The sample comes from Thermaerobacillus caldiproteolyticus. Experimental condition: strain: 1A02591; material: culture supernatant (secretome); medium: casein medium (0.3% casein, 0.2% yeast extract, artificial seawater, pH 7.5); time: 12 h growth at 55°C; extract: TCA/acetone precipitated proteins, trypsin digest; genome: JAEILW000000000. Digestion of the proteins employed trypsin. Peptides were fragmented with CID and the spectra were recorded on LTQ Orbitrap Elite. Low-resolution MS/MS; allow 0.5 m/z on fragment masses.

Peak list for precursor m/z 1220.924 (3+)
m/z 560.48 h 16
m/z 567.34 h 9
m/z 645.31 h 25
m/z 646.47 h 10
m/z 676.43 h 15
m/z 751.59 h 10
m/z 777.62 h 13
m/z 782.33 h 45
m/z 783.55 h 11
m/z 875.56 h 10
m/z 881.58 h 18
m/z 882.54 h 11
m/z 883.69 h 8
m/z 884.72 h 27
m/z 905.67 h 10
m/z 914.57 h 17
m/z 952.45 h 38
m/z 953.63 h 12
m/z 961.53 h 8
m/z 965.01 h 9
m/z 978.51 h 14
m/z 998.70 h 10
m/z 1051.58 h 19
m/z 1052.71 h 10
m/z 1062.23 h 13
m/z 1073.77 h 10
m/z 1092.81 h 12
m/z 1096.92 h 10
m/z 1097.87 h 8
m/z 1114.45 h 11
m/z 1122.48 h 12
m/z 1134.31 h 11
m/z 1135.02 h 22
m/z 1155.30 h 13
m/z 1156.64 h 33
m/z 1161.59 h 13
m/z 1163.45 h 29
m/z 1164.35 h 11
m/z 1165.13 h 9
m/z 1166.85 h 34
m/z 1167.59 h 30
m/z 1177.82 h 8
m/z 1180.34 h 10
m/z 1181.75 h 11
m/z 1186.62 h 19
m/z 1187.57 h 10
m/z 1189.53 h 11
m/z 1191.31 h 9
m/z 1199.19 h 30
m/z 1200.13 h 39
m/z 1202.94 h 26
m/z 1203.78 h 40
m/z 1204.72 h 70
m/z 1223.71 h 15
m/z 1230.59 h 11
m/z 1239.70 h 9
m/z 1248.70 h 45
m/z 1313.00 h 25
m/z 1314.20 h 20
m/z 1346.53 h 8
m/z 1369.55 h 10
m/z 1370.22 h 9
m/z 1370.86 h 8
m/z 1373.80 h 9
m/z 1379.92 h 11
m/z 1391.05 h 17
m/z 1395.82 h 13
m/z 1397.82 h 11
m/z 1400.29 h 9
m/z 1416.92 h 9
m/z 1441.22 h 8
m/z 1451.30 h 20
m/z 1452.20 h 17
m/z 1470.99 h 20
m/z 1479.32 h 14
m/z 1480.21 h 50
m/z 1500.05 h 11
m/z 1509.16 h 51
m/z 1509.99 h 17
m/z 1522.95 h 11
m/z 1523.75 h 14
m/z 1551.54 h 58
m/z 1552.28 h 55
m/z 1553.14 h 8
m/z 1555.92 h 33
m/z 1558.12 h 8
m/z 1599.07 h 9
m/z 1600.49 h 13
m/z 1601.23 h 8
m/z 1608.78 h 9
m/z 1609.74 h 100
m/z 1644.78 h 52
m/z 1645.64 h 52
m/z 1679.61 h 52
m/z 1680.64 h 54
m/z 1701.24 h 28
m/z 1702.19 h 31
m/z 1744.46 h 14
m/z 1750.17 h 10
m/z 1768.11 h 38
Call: YPLADGSGYIEVATTRPETMLGDTAVAVHPEDER
Chance of being right: 0.99
PTMs: none
Monoisotopic mass: 3659.7414 Da
Intensity explained: 29%
Bonds covered: 17 of 33
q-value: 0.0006
Source protein: Valine--tRNA ligase (valS, A0A7V9Z428)
Precursor neutral mass: 3659.750 Da
Order not fixed by the main ion series: Y1-P2, G8-Y9, E11-T15, R16-L21, G22-D23, T24-A25, P30-D32, E33-R34
Interpreted peaks:
* 645.31 = y5
* 782.33 = y6
* 881.58 = y7
* 952.45 = y8
* 1051.58 = y9
* 1223.71 = y11
* 1395.82 = y13
* 1062.23 = y19++
* 1313.00 = y24++
* 1369.55 = y25++
* 1479.32 = y27++
* 1522.95 = y28++
* 1551.54 = y29++
* 1608.78 = y30++
* 1096.92 = y31+++
* 1701.24 = y32++
* 560.48 = b5
* 1391.05 = b27++
* 1509.16 = b29++
* 1679.61 = b32++
* 1346.53 = b26-H2O++
* 1500.05 = b29-H2O++
* 1166.85 = y33+++ or b11
* 646.47 = y5 iso1
* 882.54 = y7 iso1
* 953.63 = y8 iso1
* 1052.71 = y9 iso1